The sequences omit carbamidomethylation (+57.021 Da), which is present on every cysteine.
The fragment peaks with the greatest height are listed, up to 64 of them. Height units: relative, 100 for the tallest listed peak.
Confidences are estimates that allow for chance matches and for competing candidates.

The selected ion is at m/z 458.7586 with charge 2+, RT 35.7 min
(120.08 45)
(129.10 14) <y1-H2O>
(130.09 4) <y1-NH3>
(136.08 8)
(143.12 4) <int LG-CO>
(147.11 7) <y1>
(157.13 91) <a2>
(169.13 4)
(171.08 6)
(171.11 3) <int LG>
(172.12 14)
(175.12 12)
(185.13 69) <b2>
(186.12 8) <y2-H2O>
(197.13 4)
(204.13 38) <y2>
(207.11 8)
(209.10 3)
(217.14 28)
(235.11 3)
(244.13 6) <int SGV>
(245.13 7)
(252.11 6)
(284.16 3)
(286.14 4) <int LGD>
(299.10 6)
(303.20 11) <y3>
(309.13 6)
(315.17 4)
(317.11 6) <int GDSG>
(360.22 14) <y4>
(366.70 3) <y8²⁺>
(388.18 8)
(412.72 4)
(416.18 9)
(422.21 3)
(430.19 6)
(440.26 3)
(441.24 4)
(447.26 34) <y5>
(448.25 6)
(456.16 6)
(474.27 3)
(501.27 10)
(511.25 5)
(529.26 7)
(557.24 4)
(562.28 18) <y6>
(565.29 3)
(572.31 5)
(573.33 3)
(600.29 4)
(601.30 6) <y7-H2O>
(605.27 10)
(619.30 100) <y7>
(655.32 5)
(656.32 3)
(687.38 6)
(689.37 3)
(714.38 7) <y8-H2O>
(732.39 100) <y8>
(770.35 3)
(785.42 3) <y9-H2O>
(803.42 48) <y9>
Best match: LALGDSGVGK
Estimated confidence: almost certain, 99%
Runners-up: none in contention
Modified residues: none; Precursor error: +0.1 ppm; Matched intensity: 67%; Neutral mass: 915.503 Da; Termini: one end was not made by the enzyme; Order not shown by the fragments: none

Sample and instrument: Species of origin: Homo sapiens. Conditions of this sample: material: L-PRF conditioned medium; extract: conditioned medium, 3 kDa ultrafiltration. Proteins were proteolysed with trypsin. Run on LTQ Orbitrap Elite, fragmented with HCD.